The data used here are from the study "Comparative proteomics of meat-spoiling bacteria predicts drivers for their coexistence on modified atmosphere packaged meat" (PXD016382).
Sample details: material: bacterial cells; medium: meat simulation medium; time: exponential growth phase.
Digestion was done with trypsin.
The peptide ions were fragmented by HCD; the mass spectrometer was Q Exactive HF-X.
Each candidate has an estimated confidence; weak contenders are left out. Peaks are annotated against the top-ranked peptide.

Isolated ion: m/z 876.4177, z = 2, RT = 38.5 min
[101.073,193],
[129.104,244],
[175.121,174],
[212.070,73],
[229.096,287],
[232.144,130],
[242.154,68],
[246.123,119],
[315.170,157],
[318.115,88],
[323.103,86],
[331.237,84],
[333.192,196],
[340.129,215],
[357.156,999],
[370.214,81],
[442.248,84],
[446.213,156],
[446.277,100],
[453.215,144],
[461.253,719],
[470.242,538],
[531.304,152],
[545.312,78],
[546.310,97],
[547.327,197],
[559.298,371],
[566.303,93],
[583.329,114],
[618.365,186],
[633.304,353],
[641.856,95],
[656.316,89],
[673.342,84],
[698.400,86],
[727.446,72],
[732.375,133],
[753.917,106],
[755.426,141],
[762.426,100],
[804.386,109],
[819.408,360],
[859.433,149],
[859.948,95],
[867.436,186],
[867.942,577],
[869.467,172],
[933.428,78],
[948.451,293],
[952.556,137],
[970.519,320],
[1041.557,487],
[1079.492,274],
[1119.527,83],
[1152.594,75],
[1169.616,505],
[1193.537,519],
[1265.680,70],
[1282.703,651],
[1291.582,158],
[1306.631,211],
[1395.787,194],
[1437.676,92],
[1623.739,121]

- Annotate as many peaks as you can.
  {"y1": 175.121, "y4": 461.253, "y6": 633.304, "y7": 732.375, "y8": 819.408, "y9": 948.451, "y10": 1079.492, "y11": 1193.537, "y12": 1306.631, "y13": 1437.676, "y15": 1623.739, "b3": 315.170, "b4": 446.213, "b5": 559.298, "b6": 673.342, "b7": 804.386, "b8": 933.428, "b10": 1119.527, "b12": 1291.582, "b6-NH3": 656.316, "a5": 531.304, "internal-GEM": 318.115, "immonium Q": 101.073}

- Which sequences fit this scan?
  KGEMINMESVGN[Deamidated]GQTR, almost certain, 99%

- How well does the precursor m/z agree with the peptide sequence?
  The m/z calculates to 876.4062, so the error is +13.1 ppm.

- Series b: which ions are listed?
  b3, b4, b5, b6, b7, b8, b10 and b12.